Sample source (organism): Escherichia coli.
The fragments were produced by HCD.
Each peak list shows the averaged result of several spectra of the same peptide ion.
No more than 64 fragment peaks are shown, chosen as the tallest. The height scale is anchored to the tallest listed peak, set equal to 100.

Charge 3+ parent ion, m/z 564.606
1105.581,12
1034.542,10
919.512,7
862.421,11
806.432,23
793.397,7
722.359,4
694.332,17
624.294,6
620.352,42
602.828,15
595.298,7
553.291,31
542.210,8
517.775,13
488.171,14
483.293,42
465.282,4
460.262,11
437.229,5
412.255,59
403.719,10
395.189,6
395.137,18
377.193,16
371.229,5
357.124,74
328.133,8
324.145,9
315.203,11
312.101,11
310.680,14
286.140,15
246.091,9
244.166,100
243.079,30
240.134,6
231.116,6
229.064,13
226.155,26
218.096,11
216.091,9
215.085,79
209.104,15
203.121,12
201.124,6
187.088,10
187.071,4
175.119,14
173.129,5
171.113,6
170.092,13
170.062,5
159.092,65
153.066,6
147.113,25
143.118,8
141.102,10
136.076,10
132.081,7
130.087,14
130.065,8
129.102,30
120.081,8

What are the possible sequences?
- C(+39.99)VNMVADLWHAPAPK [99%]

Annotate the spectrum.
y1-H2O (129.102), y1-NH3 (130.087), int. VA-CO (143.118), y1 (147.113), imm W (159.092), int. VA (171.113), int. AD (187.071), int. MV-CO (203.121), int. HA (209.104), a2 (215.085), a2 iso1 (216.091), int. NM-CO (218.096), y2-H2O (226.155), int. MV (231.116), int. APA (240.134), b2 (243.079), y2 (244.166), int. NM (246.091), int. VAD (286.140), y6++ (310.680), y3 (315.203), int. WH (324.145), b3 (357.124), int. HAPA (377.193), int. WHA (395.189), y7++ (403.719), y4 (412.255), int. LWH (437.229), y8++ (460.262), y5 (483.293), y9++ (517.775), y10++ (553.291), y11++ (602.828), y6 (620.352), y7 (806.432), y8 (919.512), y9 (1034.542), y10 (1105.581)

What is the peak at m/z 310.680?
m/z: 310.680 | Ion: y6++ | Description: the last 6 residues (HAPAPK), charge 2+

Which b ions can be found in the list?
b2 and b3.